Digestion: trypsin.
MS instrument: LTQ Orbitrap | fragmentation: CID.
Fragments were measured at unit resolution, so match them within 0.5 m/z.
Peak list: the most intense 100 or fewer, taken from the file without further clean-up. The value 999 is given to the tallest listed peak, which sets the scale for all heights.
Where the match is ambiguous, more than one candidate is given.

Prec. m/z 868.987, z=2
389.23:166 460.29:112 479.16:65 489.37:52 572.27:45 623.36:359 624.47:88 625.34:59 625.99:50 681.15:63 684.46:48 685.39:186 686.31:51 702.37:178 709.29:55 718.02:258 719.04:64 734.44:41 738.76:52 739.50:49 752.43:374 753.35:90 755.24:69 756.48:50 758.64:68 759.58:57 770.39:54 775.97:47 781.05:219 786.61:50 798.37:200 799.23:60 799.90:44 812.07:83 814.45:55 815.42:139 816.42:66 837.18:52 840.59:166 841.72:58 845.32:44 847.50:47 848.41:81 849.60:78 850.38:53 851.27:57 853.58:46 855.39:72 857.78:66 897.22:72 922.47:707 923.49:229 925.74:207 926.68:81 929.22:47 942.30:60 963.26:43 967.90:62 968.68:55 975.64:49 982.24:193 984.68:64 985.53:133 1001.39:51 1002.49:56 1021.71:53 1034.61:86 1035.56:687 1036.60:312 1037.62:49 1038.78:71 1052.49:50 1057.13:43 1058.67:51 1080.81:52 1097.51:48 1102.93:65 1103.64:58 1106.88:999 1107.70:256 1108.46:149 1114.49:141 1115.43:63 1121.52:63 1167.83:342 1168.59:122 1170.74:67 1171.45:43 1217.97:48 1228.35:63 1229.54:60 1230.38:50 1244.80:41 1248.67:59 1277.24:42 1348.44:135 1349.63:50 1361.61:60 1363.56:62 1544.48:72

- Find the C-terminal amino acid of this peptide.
  That is arginine (R).

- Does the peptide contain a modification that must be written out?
  No.

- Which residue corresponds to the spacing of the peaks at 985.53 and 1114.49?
  Spacing 128.96 -> glutamate (E), residue mass 129.04.

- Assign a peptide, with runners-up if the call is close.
  IFIDNVLGLEYATIR - confident

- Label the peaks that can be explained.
  389.23 y3 | 460.29 y4 | 489.37 b4 | 623.36 y5 | 624.47 y5 iso1 | 685.39 b6-NH3 | 686.31 b6-NH3 iso1 | 702.37 b6 | 734.44 y6-H2O | 752.43 y6 | 753.35 y6 iso1 | 798.37 b7-NH3 | 799.23 b7-NH3 iso1 | 815.42 b7 | 816.42 b7 iso1 | 847.50 y7-H2O | 848.41 y7-NH3 | 855.39 b8-NH3 | 922.47 y8 | 923.49 y8 iso1 | 985.53 b9 | 1035.56 y9 | 1036.60 y9 iso1 | 1097.51 b10-NH3 | 1114.49 b10 | 1115.43 b10 iso1 | 1248.67 y11

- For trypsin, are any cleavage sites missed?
  No, none.